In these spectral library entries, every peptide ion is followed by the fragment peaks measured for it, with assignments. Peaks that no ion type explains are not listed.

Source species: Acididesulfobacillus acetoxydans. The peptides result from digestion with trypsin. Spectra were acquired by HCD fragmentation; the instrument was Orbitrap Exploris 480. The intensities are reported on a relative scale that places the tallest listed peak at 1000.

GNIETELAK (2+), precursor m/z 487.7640
#1 (102.06 | 59) [imm(E)]
#2 (129.10 | 141) [y1-18]
#3 (130.09 | 79) [y1-17]
#4 (144.08 | 58) [a2]
#5 (147.11 | 187) [y1]
#6 (155.05 | 197) [b2-17]
#7 (172.07 | 702) [b2]
#8 (200.14 | 63) [y2-18]
#9 (201.12 | 26) [y2-17]
#10 (215.14 | 65) [int(IE-28)]
#11 (218.15 | 209) [y2]
#12 (231.10 | 78) [int(ET)]
#13 (243.14 | 91) [int(IE)]
#14 (257.16 | 75) [a3]
#15 (268.13 | 56) [b3-17]
#16 (285.16 | 76) [b3]
#17 (331.24 | 182) [y3]
#18 (342.13 | 49) [int(ETE-18)]
#19 (344.18 | 94) [int(IET)]
#20 (360.14 | 93) [int(ETE)]
#21 (393.22 | 22) [y7-18^2+]
#22 (397.17 | 22) [b4-17]
#23 (402.23 | 51) [y7^2+]
#24 (415.22 | 40) [int(TELA)]
#25 (442.27 | 24) [y4-18]
#26 (460.28 | 101) [y4]
#27 (473.23 | 79) [int(IETE)]
#28 (479.25 | 28) [parent-17^2+]
#29 (543.32 | 37) [y5-18]
#30 (561.33 | 903) [y5]
#31 (672.36 | 283) [y6-18]
#32 (690.37 | 1000) [y6]
#33 (785.44 | 31) [y7-18]
#34 (803.46 | 446) [y7]
Confidence in the match: almost certain, 99%

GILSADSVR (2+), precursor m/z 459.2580
#1 (143.12 | 643) [a2]
#2 (158.09 | 16) [y1-17]
#3 (171.11 | 283) [b2]
#4 (173.13 | 52) [int(LS-28)]
#5 (175.12 | 100) [y1]
#6 (183.11 | 15) [int(LS-18)]
#7 (201.12 | 72) [int(LS)]
#8 (257.16 | 11) [y2-17]
#9 (274.19 | 12) [y2]
#10 (284.20 | 40) [b3]
#11 (361.22 | 155) [y3]
#12 (365.20 | 15) [y7-18^2+]
#13 (371.23 | 15) [b4]
#14 (374.21 | 26) [y7^2+]
#15 (450.26 | 54) [parent-18^2+]
#16 (476.25 | 112) [y4]
#17 (530.26 | 11) [y5-17]
#18 (547.29 | 301) [y5]
#19 (616.30 | 38) [y6-18]
#20 (634.32 | 1000) [y6]
#21 (729.39 | 48) [y7-18]
#22 (747.40 | 666) [y7]
Confidence in the match: almost certain, 99%

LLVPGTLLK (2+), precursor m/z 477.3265
#1 (129.10 | 128) [y1-18]
#2 (130.09 | 55) [y1-17]
#3 (147.11 | 68) [y1]
#4 (199.18 | 608) [a2]
#5 (227.18 | 790) [b2]
#6 (256.13 | 72) [int(PGT)]
#7 (314.71 | 163) [y6^2+]
#8 (326.24 | 45) [b3]
#9 (369.21 | 125) [int(PGTL)]
#10 (482.30 | 106) [int(PGTLL)]
#11 (531.36 | 45) [y5]
#12 (610.39 | 45) [y6-18]
#13 (628.41 | 1000) [y6]
#14 (709.46 | 47) [y7-18]
#15 (727.48 | 339) [y7]
#16 (840.55 | 50) [y8]
Confidence in the match: almost certain, 99%